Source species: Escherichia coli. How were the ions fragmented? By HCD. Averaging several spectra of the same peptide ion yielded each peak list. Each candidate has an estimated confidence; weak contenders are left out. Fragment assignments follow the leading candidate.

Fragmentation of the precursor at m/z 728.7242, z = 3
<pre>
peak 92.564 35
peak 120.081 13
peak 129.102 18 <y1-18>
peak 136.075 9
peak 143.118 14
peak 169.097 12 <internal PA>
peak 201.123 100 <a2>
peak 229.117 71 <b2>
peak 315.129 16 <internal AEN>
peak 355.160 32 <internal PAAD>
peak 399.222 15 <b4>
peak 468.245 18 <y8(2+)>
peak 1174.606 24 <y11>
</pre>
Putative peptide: DIAVVVAENVPAADILSECKK [60%]